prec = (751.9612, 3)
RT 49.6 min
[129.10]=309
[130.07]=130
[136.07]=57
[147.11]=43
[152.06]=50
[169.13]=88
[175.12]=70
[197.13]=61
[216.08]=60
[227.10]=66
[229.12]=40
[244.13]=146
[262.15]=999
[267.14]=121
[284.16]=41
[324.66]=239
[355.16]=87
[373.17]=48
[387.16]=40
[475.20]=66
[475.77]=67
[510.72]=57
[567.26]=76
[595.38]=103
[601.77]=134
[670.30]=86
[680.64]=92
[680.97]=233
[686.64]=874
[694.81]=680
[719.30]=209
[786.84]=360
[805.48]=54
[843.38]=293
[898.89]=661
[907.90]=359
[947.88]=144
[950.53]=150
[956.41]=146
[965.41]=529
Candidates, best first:
1. KDELS[Phospho]DWS[Phospho]LAGEDDRDSR (confidence 0.99)
Molecular formula: C85H134N26O42P2
Theoretical neutral mass: 2252.8624 Da
Error: -0.3 ppm
Matched intensity: 39%
Protein: RNA-binding protein FXR1 (FXR1, P51114)
Residues: 416-433
Protein's organism: Homo sapiens
Measured neutral mass: 2252.862 Da
Stretches of unproven order: K1-E3, L4-S8, G11-D13, R15-D16
Peak annotations: y2 at 262.15; y12-H3PO4++ at 694.81; y5++ at 324.66; precursor-H3PO4+++ at 719.30; b16-H3PO4++ at 947.88; y11-H3PO4++ at 601.77; y4++ at 267.14; b3-H2O at 355.16; b6-H3PO4 at 670.30; y10++ at 567.26; y1 at 175.12; y8++ at 475.20; b2-NH3 at 227.10; y9++ at 510.72; b3 at 373.17; int. DDR at 387.16

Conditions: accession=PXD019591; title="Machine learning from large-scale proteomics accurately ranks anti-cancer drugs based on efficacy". Sample from Homo sapiens. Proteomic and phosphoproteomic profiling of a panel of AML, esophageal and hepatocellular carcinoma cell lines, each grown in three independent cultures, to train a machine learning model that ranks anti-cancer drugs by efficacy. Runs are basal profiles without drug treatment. The digestion used trypsin. Spectra were acquired on Q Exactive Plus.